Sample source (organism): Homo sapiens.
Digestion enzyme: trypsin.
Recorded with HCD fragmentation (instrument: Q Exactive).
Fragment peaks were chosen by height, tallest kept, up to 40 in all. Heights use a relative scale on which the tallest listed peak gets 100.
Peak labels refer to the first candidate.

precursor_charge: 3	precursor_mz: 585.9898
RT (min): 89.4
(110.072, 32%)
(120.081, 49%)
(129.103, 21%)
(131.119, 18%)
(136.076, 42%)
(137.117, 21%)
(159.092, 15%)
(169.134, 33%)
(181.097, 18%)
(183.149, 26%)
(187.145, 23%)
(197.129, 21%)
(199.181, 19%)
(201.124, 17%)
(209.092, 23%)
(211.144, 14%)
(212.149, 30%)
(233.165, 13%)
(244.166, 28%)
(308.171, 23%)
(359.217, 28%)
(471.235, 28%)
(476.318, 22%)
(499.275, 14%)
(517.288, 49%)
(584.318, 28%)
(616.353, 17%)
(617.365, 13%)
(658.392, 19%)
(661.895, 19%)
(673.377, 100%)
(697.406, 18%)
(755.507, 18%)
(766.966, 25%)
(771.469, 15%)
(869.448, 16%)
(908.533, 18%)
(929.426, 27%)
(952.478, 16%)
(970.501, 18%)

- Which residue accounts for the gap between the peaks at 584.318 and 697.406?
  The separation is 113.088, consistent with leucine or isoleucine (L/I) at residue mass 113.084.

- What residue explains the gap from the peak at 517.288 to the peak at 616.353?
  Spacing 99.065 -> valine (V), residue mass 99.068.

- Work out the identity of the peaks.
  673.377: y7
120.081: immonium F
517.288: y5
136.076: immonium Y
110.072: immonium H
212.149: y2
584.318: b5
471.235: b4
359.217: y3
308.171: b3
137.117: y1-H2O
697.406: b6
970.501: b9
616.353: y6
952.478: b9-H2O
869.448: b8
499.275: y5-H2O

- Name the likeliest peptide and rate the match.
  IGHYILGDTLGVGTFGK[Label:13C(6)15N(2)]
Assignment confidence: 99%

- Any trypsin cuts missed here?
  Zero.

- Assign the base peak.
  m/z 673.377 is y7: the last 7 residues (GVGTFGK), charge 1+.

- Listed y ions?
  y2, y3, y5, y6 and y7.